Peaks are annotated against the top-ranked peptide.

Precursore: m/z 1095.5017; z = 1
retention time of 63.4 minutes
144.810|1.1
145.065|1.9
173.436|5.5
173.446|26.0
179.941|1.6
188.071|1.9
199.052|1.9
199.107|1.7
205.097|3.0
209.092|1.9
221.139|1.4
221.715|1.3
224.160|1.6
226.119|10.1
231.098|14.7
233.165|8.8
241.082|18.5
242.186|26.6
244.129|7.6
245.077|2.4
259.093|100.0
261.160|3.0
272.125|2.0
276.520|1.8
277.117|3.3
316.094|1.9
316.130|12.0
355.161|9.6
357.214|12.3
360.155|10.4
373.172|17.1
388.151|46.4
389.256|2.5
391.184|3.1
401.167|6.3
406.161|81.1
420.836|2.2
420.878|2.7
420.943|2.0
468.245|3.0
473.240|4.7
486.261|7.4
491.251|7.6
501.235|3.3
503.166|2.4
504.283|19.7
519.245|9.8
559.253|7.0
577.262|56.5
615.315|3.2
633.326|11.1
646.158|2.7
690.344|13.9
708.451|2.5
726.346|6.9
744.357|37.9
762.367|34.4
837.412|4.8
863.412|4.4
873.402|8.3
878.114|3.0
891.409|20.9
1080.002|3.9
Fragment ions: 205.10 is y1, 577.26 is y4, 690.34 is y5, 837.41 is y6, 259.09 is b2, 406.16 is b3, 519.25 is b4, 762.37 is b6, 891.41 is b7, 316.13 is y2-H2O, 559.25 is y4-H2O, 501.24 is b4-H2O, 744.36 is b6-H2O, 873.40 is b7-H2O, 231.10 is a2, 491.25 is a4, 863.41 is a7, 233.17 is int(FL-CO), 242.19 is int(LK), 244.13 is int(KD), 245.08 is int(DE), 261.16 is int(FL), 277.12 is int(EF), 355.16 is int(KDE-H2O), 357.21 is int(LKD), 373.17 is int(KDE), 389.26 is int(FLK), 504.28 is int(FLKD)
Candidates:
* EEFLKDEW - 0.99
Mass error: +2.2 ppm
Bond coverage: 5 of 7
Precursor neutral mass: 1094.494 Da
Order not shown by the fragments: K5-D6

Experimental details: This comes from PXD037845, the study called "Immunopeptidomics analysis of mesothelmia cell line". The sample was sourced from Homo sapiens. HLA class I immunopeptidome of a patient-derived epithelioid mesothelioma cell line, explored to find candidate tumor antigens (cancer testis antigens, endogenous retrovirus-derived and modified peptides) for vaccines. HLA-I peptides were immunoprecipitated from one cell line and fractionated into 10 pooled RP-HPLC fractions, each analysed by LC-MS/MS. Cryomilled cells lysed in IGEPAL buffer; HLA-I complexes captured with W6/32 antibody, eluted with 10% acetic acid, RP-HPLC fractionated into 48 fractions concatenated to 10; nanoLC C18 Orbitrap Fusion DDA, HCD, no enzyme. No protease step here; the peptides were measured undigested. What were the spectra measured on? Orbitrap Fusion.